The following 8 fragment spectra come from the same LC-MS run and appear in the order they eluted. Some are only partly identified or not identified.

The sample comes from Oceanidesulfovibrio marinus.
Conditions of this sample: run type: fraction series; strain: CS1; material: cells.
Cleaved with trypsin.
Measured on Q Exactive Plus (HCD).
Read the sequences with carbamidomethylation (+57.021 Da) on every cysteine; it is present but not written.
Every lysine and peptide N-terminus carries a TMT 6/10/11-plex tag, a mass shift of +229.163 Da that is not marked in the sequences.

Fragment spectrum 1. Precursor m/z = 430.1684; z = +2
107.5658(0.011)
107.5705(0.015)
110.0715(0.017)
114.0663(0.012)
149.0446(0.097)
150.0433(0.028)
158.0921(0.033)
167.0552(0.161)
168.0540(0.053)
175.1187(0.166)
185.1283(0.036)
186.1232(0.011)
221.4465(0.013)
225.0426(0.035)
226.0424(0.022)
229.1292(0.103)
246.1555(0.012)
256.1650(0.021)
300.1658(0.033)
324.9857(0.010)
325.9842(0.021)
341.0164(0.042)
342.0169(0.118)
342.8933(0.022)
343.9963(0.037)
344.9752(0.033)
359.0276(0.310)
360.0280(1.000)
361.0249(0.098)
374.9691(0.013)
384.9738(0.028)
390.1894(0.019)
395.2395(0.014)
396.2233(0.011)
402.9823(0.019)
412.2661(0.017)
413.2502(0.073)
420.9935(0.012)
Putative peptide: no peptide assigned
Precursor neutral mass: 858.322 Da

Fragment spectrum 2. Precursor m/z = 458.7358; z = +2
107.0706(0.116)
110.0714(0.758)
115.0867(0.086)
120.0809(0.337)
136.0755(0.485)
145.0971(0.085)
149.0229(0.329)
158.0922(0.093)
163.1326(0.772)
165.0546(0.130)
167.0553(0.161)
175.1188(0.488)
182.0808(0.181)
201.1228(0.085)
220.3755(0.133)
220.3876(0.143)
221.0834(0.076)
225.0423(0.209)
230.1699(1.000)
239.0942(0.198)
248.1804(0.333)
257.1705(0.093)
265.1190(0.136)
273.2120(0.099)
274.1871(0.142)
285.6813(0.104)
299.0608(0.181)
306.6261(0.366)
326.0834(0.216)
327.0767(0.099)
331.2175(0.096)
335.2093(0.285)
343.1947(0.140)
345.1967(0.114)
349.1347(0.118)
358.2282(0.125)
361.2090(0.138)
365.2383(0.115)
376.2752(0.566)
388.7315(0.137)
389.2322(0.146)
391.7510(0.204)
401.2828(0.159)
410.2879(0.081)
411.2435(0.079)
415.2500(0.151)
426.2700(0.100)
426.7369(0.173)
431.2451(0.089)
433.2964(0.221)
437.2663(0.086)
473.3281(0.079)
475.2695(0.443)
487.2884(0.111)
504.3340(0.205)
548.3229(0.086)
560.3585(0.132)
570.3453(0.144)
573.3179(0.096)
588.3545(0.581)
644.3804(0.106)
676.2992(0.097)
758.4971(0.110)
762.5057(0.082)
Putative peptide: unknown
Precursor neutral mass: 915.457 Da

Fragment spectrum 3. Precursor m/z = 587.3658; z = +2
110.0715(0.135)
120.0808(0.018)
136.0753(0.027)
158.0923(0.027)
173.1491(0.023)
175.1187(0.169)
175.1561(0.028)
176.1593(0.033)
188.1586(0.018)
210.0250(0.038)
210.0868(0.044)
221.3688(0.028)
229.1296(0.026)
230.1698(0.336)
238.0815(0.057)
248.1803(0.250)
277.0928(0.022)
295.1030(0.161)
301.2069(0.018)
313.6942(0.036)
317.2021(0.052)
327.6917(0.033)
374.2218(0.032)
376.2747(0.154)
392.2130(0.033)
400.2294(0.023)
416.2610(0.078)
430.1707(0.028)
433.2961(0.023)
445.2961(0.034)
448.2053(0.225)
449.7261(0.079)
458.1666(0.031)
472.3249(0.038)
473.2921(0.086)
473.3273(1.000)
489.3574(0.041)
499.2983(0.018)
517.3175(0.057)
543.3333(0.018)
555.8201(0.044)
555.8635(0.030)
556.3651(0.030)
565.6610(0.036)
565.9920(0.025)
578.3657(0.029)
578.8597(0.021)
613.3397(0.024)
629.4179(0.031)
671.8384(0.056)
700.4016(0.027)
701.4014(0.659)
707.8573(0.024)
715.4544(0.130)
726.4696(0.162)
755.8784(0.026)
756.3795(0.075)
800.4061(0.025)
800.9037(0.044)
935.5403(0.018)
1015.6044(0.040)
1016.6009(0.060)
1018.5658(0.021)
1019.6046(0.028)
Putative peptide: SGVIDPK, 45%
Precursor neutral mass: 1172.717 Da
Fragment assignments: y1 +K (376.2747) | y2 +P (473.3273) | b1 +S (317.2021) | b2 +G (374.2218) | b3 +V (473.2921) | b5 +ID (701.4014) | a3 (445.2961) | tag ion (230.1698)

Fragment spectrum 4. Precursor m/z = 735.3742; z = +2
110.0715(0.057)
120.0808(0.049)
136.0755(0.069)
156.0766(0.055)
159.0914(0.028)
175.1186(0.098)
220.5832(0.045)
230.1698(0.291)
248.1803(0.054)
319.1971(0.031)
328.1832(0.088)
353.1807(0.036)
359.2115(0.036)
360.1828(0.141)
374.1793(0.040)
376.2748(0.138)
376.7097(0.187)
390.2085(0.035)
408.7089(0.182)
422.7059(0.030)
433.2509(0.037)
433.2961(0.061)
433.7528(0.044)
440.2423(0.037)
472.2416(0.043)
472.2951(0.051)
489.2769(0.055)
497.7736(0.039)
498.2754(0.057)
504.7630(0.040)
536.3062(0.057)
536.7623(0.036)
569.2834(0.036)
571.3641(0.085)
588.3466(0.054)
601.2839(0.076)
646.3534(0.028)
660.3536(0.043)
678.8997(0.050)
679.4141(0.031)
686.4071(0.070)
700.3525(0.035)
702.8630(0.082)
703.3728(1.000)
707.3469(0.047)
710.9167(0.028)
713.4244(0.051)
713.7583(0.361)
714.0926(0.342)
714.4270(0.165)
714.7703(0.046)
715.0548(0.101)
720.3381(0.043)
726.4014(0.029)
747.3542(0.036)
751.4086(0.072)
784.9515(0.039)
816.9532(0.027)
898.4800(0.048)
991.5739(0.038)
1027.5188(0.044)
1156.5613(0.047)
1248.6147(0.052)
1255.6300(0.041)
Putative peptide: M[Oxidation]EYDFYK, 90%
Error: +1.7 ppm
Matched intensity: 30%
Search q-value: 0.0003
From protein: Aminopeptidase (DQK91_10095, A0A6P1ZL25)
Precursor neutral mass: 1468.734 Da
Order taken from the database: M1-D4, F5-Y6
Fragment assignments: y1 +K (376.2748) | y3 +FY (686.4071) | b4-CH4SO (720.3381) | prec-CH4SO^2+ (703.3728) | imm. F (120.0808) | imm. Y (136.0755) | tag ion (230.1698)

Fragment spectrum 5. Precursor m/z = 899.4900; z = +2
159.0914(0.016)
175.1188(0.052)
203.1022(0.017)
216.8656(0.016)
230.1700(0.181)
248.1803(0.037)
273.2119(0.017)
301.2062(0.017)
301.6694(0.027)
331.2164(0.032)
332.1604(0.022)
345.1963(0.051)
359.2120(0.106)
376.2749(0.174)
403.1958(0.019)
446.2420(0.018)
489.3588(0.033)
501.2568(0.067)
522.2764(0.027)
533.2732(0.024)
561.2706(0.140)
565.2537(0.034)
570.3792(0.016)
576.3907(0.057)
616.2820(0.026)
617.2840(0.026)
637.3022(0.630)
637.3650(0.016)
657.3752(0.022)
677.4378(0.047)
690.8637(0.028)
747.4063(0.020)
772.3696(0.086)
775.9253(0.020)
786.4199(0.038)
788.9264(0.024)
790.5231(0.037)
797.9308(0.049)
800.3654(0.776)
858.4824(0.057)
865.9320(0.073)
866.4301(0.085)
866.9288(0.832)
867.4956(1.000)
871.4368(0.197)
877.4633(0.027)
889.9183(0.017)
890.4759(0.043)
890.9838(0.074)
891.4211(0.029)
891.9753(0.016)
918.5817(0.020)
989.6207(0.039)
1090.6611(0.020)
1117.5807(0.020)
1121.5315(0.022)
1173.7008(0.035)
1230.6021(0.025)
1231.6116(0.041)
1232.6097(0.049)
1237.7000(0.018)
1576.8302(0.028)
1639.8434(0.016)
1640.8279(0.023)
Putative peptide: DTDM[Oxidation]TAQLTSIK, 90%
Error: +3.3 ppm
Matched intensity: 18%
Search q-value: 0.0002
Precursor neutral mass: 1796.965 Da
Order taken from the database: none
Fragment assignments: y1 +K (376.2749) | y2 +I (489.3588) | y3 +S (576.3907) | y4 +T (677.4378) | y5 +L (790.5231) | y6 +Q (918.5817) | y7 +A (989.6207) | y8 +T (1090.6611) | y9 +M[Oxidation] (1237.7000) | b1 +D (345.1963) | b2 +T (446.2420) | b3 +D (561.2706) | b8 (1121.5315) | y9-CH4SO (1173.7008) | a3 (533.2732) | prec-H2O^2+ (890.4759) | tag ion (230.1700) | prec-H2O^2+ isotope (890.9838)

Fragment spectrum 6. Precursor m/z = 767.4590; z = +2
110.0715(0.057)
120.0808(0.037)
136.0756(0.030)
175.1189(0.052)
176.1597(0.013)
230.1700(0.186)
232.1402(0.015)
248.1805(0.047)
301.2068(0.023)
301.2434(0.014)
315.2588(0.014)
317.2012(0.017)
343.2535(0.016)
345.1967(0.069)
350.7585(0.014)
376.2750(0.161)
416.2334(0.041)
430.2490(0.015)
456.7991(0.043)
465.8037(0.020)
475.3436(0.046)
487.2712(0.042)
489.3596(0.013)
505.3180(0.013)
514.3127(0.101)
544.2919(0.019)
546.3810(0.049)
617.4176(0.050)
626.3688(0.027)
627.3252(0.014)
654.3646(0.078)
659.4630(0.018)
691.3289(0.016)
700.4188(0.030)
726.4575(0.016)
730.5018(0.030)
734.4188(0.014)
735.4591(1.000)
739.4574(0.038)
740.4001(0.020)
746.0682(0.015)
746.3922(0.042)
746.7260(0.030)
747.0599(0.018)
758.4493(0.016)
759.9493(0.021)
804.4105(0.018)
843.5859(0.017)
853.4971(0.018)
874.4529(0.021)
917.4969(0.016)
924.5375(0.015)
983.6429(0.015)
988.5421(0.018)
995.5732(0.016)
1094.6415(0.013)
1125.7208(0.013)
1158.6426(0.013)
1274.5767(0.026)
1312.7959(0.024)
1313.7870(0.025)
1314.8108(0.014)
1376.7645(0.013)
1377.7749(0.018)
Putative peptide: DIQLM[Oxidation]AALGK, 50%
Precursor neutral mass: 1532.903 Da
Fragment assignments: y1 +K (376.2750) | y3 +LG (546.3810) | y4 +A (617.4176) | b1 +D (345.1967) | b6 (917.4969) | b7 +A (988.5421) | b9 +LG (1158.6426) | y9-CH4SO (1125.7208) | b6-CH4SO (853.4971) | b7-CH4SO (924.5375) | b9-CH4SO (1094.6415) | a1 (317.2012) | prec-CH4SO^2+ (735.4591) | prec-H2O^2+ (758.4493) | tag ion (230.1700)

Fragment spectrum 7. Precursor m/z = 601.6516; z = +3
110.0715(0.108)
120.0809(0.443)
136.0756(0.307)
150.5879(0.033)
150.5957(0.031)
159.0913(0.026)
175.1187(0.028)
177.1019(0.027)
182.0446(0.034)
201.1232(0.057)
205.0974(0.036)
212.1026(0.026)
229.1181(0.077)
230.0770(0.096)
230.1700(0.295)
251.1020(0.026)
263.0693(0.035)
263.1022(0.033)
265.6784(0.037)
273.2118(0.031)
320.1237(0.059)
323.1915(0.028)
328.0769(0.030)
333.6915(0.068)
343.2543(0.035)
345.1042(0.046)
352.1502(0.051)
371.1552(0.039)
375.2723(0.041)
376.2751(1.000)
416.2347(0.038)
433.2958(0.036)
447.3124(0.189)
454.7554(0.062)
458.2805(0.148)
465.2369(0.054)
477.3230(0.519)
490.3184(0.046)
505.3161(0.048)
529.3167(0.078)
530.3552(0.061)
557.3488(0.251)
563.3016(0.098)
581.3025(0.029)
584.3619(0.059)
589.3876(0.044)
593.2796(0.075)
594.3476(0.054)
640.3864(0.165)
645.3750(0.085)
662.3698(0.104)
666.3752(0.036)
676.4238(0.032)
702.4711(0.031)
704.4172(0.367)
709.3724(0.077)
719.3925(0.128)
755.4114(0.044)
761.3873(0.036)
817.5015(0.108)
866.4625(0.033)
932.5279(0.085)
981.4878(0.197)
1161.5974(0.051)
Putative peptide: GEFVGFDIDM[Oxidation]AK, 99%
Error: +0.2 ppm
Matched intensity: 42%
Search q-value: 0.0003
From protein: Amino acid ABC transporter substrate-binding protein (DQK91_19230, A0A6P1ZBH2)
Precursor neutral mass: 1801.933 Da
Order taken from the database: G1-E2
Fragment assignments: y1 +K (376.2751) | y2 +A (447.3124) | y3 +M[Oxidation] (594.3476) | y4 +D (709.3724) | b2 +GE (416.2347) | b3 +F (563.3016) | b4 +V (662.3698) | b5 +G (719.3925) | b6 +F (866.4625) | b7 +D (981.4878) | y4-CH4SO (645.3750) | internal GFD (320.1237) | imm. F (120.0809) | tag ion (230.1700)

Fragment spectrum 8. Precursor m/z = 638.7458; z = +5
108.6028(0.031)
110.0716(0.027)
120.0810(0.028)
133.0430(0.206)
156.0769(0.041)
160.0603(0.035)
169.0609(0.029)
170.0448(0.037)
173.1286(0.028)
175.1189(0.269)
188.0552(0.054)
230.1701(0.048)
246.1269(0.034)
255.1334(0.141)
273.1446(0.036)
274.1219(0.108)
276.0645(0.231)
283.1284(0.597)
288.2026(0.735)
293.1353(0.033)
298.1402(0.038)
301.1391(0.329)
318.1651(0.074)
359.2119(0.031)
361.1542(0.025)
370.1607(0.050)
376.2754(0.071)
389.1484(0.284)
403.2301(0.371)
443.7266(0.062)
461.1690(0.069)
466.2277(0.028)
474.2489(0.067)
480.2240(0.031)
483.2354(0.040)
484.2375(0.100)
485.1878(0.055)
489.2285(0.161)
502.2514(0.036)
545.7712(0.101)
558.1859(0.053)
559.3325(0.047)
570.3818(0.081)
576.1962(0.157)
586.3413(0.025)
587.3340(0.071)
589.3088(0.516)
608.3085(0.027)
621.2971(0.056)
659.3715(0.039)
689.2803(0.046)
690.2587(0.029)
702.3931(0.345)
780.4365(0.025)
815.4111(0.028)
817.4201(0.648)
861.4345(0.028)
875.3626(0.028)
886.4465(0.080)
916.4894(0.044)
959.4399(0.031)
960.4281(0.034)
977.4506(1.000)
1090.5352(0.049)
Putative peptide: AVAEM[Oxidation]GGVPDPFTLELAEPEALHPPK, 60%
Precursor neutral mass: 3188.693 Da
Fragment assignments: y1 +K (376.2754) | y3 +PP (570.3818) | y8^2+ (559.3325) | y10^2+ +AE (659.3715) | y12^2+ +EL (780.4365) | b7 (861.4345) | imm. H (110.0716) | imm. F (120.0810) | tag ion (230.1701)